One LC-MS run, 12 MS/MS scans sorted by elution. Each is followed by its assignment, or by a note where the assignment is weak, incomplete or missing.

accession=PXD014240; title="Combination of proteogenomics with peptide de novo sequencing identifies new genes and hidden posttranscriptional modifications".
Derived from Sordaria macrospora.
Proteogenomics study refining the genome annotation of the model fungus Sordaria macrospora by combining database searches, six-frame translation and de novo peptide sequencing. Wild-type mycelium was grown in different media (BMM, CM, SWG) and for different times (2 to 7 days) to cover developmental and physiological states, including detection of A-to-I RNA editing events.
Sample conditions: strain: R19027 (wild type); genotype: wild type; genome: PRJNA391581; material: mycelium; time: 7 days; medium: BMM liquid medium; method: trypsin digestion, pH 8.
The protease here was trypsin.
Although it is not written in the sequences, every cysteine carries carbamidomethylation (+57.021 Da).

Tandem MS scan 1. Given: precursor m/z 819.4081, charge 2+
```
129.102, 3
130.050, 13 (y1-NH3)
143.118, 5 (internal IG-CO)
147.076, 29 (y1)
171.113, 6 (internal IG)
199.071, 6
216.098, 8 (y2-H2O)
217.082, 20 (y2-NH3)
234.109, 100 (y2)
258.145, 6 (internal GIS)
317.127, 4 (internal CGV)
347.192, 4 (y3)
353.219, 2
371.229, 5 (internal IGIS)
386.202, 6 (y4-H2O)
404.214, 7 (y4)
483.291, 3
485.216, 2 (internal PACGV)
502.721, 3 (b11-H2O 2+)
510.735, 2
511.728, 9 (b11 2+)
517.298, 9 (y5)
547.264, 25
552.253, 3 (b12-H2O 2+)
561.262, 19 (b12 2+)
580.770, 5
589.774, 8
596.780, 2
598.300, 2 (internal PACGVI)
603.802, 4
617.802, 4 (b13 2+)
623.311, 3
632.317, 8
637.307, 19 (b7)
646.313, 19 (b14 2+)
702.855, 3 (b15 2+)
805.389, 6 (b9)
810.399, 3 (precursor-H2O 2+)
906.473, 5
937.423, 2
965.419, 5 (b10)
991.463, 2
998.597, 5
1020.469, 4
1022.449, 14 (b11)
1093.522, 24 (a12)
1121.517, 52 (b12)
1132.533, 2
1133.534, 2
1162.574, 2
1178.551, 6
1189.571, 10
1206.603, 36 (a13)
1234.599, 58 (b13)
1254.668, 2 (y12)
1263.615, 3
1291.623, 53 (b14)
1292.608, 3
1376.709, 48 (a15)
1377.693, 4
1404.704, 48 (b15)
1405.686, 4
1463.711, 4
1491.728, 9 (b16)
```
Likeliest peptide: TGN[Ammonia-loss]AGPRPACGVIGISQ
Certainty: more likely than not
Other candidates: n/a

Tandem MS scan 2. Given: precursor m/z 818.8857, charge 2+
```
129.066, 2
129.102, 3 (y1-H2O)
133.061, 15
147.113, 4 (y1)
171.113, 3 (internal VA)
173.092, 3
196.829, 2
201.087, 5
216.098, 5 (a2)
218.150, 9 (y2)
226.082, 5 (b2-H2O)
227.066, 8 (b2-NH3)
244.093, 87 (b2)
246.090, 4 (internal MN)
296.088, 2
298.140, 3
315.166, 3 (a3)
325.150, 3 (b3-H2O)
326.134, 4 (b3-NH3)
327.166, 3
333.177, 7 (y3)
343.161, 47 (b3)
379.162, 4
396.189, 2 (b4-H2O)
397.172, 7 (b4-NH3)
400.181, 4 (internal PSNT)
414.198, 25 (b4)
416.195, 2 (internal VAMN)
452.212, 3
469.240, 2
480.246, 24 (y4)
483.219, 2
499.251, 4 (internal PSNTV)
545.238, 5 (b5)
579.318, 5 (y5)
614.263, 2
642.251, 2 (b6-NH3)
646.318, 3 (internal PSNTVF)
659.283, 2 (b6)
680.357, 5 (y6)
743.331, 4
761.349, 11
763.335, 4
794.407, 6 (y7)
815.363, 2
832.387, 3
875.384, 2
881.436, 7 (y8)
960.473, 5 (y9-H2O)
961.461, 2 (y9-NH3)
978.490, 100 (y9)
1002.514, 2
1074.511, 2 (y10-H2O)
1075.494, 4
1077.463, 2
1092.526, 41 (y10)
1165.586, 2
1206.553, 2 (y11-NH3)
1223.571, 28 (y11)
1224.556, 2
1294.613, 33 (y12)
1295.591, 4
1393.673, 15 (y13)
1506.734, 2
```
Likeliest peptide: N[Deamidated]QVAMNPSNTVFDAK
Certainty: about even
Other candidates: NQ[Deamidated]VAMNPSNTVFDAK (about even)
The doubt is over which residue is modified.

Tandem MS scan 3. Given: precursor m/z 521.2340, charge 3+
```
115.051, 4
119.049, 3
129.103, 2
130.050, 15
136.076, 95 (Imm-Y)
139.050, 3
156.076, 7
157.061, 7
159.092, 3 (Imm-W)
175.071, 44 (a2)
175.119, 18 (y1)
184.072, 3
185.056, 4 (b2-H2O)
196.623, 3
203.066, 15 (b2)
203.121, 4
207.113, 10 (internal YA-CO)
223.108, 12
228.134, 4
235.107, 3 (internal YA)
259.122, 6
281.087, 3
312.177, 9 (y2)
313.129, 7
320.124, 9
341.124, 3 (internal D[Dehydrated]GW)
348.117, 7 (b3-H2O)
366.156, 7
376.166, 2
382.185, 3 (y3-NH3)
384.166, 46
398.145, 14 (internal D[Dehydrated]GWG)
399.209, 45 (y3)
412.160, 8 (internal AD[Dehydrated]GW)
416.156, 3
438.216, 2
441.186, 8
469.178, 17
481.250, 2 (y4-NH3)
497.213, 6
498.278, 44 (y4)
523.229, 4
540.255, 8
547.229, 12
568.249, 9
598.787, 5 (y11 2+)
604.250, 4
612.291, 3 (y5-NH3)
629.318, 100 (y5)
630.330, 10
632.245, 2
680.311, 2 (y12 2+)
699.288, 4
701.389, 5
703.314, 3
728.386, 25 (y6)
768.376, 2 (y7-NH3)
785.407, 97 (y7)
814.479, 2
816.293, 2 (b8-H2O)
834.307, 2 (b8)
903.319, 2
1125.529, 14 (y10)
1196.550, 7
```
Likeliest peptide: DSYAD[Dehydrated]GWGVMVSHR
Certainty: highly likely
Other candidates: n/a
PTMs: dehydration on D5
Bonds covered: 10 of 13

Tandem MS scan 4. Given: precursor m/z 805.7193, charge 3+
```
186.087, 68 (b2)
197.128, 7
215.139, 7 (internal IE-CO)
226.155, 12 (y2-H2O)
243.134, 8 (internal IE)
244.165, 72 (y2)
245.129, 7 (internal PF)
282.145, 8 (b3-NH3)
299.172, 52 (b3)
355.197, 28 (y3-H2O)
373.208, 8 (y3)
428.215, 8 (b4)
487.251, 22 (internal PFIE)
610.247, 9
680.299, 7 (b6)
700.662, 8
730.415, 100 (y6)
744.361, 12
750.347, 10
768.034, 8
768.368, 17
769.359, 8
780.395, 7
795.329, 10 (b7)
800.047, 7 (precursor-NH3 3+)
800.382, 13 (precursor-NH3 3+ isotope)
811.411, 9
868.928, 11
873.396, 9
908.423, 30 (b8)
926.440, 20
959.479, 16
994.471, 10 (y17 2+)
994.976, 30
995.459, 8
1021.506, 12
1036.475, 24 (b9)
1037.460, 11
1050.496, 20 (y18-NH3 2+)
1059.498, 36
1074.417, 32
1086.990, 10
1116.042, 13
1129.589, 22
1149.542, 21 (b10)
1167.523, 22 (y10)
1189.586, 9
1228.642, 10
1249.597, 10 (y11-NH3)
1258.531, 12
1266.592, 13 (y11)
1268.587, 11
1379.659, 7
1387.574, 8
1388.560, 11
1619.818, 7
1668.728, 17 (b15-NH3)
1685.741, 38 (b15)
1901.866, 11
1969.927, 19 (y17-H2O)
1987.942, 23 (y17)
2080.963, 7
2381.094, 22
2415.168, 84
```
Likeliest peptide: NAIEHDDIQIVAVNDPFIEPK with a calcium ion in place of two protons (+37.947 Da) (unlocalised)
Certainty: highly likely
Other candidates: n/a

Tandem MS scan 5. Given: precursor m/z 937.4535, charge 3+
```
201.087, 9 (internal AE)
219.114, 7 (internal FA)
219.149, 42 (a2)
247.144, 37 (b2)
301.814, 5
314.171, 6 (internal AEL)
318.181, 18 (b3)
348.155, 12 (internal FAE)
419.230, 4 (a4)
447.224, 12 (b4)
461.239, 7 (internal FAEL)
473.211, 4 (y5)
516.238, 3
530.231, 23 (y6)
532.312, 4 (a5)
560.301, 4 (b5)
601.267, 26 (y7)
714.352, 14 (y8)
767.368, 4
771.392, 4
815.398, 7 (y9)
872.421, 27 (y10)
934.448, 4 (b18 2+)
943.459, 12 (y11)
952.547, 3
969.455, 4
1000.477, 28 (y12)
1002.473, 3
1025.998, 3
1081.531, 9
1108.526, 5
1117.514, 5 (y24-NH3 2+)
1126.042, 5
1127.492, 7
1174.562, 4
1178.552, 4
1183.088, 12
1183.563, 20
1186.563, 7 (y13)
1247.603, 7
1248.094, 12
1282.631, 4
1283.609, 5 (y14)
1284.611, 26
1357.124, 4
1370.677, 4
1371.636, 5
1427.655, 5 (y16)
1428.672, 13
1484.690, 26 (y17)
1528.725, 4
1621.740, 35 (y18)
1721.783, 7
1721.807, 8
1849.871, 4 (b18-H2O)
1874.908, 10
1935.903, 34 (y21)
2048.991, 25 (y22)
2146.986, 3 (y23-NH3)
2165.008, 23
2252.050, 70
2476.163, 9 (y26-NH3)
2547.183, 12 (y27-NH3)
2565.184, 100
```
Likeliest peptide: VFAELSDLSQVHGGSPWGAGTLAGGD[Dehydrated]GSR
Certainty: more likely than not
Other candidates: VFAELSDLSQVHGGSPWGAGTLAGGDGS[Dehydrated]R (less likely)
The doubt is over which residue is modified.

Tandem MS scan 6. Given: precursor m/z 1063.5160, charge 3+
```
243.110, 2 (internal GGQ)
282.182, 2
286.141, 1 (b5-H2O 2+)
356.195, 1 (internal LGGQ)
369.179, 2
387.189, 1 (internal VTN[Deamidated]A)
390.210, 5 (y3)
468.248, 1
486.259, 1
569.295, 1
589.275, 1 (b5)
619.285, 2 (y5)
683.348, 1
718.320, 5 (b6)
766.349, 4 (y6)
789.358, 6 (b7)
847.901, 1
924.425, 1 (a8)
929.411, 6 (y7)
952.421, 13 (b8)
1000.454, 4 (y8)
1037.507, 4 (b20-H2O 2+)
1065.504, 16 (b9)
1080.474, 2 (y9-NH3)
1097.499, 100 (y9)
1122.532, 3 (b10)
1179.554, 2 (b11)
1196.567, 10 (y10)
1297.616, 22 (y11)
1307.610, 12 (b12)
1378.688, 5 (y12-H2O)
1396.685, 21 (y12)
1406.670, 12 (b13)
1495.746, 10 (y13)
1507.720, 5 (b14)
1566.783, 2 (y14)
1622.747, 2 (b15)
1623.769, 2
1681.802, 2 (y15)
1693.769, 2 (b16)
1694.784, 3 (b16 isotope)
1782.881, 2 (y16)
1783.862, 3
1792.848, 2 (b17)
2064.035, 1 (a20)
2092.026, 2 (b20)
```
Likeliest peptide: MRETAEAYLGGQVTN[Deamidated]AVVTVPAYFNDSQR
Certainty: almost certain
Other candidates: n/a
PTMs: deamidation on N15
Bonds covered: 21 of 28

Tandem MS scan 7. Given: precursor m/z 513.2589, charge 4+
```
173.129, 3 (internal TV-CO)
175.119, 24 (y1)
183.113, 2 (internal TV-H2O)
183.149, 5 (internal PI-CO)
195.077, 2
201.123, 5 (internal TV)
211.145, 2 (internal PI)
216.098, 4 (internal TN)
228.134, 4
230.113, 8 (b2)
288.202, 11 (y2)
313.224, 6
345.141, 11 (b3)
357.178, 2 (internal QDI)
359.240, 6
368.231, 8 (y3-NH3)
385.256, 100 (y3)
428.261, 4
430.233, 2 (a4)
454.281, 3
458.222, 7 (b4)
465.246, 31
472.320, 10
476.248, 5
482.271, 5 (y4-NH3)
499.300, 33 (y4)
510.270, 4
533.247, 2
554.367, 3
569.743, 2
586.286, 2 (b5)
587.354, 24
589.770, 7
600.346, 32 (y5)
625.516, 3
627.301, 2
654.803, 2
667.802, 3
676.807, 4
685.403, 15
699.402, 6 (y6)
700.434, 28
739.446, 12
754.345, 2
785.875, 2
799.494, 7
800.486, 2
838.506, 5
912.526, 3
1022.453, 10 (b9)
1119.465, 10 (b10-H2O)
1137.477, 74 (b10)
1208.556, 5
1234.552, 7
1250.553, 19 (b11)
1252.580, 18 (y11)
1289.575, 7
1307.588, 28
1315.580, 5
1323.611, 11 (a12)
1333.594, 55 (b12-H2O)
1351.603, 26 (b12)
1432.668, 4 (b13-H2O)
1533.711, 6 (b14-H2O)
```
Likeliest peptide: TQDIQLVADDLTVTNPIR and a calcium ion in place of two protons (+37.947 Da), position not fixed by the fragments
Certainty: highly likely
Other candidates: n/a

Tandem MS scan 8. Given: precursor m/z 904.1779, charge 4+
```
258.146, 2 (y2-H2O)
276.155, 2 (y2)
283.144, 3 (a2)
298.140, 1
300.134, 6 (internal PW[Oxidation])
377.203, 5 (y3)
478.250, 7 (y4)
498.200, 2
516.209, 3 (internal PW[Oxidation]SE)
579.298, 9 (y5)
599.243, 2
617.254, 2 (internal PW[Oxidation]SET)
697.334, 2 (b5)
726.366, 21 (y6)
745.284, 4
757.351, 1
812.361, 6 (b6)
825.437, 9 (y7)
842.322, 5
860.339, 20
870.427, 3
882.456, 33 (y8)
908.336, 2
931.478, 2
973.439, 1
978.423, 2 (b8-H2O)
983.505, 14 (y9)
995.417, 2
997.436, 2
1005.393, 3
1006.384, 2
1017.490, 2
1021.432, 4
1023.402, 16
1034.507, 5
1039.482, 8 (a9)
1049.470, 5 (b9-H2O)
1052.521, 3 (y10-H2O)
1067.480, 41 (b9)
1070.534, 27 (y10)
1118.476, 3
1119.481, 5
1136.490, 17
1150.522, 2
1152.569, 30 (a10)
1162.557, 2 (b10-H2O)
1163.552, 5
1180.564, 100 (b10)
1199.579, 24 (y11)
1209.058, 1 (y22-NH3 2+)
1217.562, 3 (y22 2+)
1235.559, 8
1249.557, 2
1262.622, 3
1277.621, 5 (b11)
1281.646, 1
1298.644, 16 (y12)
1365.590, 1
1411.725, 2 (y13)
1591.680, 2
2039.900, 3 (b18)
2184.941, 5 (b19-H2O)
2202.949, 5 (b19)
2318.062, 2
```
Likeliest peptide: FYTERDPSAIPW[Oxidation]SETGADYIVESTGVFTTTEK
Certainty: more likely than not
Other candidates: n/a

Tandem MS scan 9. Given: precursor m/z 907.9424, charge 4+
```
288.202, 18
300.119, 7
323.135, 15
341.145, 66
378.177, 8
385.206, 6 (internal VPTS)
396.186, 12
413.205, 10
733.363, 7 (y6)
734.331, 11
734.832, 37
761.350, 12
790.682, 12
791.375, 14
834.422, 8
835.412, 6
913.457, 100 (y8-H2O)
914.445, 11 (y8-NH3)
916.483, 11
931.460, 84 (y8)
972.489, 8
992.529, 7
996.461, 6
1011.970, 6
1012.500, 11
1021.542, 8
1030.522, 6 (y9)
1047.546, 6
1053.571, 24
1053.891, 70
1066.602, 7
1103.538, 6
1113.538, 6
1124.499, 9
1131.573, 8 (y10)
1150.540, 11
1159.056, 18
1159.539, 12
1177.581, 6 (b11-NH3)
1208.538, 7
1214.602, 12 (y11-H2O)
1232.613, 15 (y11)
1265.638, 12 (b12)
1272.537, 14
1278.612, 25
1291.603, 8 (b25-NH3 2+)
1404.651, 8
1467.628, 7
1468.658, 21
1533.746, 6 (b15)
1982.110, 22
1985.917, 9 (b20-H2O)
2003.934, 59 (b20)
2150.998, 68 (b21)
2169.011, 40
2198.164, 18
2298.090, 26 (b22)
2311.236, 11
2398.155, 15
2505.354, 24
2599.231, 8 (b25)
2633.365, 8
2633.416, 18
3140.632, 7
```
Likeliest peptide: HTRPGLLSM[Oxidation]ANAGPNTN[Ammonia-loss]GSQFFVTTVPTSWLDGR
Certainty: less likely
Other candidates: HTRPGLLSM[Oxidation]ANAGPN[Ammonia-loss]TNGSQFFVTTVPTSWLDGR (less likely)
The doubt is over which residue is modified.

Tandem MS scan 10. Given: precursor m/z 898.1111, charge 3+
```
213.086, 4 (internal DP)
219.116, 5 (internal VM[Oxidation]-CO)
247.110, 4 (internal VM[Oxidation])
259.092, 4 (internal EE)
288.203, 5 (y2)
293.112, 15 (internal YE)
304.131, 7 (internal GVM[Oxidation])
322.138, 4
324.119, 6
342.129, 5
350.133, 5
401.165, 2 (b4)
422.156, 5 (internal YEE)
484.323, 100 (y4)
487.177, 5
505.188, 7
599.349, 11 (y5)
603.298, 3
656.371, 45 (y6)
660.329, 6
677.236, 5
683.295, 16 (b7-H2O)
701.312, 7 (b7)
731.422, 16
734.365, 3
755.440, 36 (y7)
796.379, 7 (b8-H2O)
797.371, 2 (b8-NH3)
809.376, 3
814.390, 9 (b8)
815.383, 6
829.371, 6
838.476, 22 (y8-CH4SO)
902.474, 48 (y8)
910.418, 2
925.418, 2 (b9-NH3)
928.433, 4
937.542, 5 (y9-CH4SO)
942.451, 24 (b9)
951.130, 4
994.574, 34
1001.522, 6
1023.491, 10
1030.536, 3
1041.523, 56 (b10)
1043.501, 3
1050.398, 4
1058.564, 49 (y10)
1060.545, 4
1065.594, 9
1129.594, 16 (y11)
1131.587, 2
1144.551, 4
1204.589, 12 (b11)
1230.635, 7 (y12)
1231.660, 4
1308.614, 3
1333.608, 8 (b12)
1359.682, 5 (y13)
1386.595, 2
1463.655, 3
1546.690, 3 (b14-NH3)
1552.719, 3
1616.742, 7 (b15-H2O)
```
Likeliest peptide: IN[Deamidated]GDQATIQVYEETAGVM[Oxidation]VGDPVLR
Certainty: almost certain
Other candidates: n/a
PTMs: deamidation on N2 and oxidation on M18
Bonds covered: 16 of 24

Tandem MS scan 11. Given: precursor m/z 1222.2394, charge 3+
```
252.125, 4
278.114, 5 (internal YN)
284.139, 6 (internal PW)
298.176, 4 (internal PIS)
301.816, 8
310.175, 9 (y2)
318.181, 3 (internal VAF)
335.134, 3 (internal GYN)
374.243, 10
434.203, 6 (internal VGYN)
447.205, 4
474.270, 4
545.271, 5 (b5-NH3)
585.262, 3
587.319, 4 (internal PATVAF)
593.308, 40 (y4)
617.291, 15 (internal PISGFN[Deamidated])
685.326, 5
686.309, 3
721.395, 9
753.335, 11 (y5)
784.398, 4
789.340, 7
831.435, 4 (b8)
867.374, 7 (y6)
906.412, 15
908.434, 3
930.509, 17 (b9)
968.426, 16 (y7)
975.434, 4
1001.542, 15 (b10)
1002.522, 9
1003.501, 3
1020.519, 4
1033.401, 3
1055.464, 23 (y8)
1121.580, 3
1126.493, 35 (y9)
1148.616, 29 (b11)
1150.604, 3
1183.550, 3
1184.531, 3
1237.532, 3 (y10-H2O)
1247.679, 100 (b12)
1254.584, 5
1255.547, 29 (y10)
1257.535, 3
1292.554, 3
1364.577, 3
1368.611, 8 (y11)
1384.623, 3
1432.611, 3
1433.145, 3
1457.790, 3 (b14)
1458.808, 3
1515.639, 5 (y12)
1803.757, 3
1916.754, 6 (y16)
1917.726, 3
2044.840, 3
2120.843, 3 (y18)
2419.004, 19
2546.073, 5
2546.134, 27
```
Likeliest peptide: KVGYNPATVAFVPISGFN[Deamidated]GDNM[Oxidation]LEASTNCPWYK
Certainty: more likely than not
Other candidates: KVGYNPATVAFVPISGFNGDN[Deamidated]M[Oxidation]LEASTNCPWYK (less likely)
The doubt is over which residue is modified.

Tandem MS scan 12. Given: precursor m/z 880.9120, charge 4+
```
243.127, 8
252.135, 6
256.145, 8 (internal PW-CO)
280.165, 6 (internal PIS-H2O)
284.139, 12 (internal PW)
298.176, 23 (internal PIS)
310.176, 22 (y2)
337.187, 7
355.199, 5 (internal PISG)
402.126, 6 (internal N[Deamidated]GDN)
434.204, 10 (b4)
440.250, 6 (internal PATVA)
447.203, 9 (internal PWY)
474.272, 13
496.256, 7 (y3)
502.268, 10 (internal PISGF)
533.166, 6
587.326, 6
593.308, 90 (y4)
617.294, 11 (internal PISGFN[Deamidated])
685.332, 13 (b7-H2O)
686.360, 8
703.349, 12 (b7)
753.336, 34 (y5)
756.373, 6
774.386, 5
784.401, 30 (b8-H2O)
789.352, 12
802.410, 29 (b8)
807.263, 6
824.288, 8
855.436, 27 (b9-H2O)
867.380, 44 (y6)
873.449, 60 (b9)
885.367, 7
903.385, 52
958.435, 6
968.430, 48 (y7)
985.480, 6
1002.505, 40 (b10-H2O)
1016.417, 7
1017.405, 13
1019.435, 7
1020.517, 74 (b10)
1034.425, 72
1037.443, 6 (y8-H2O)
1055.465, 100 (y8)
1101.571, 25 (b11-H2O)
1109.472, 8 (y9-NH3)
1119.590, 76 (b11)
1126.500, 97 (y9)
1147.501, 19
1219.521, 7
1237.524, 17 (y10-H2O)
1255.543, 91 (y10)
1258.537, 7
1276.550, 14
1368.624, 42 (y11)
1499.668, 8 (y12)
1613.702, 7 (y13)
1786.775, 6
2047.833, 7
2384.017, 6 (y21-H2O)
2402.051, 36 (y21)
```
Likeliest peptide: VGYNPATVAFVPISGFN[Deamidated]GDNMLEASTNCPWYK
Certainty: highly likely
Other candidates: VGYNPATVAFVPISGFNGDN[Deamidated]MLEASTNCPWYK (less likely)
The doubt is over which residue is modified.
PTMs: deamidation on N17
Bonds covered: 18 of 31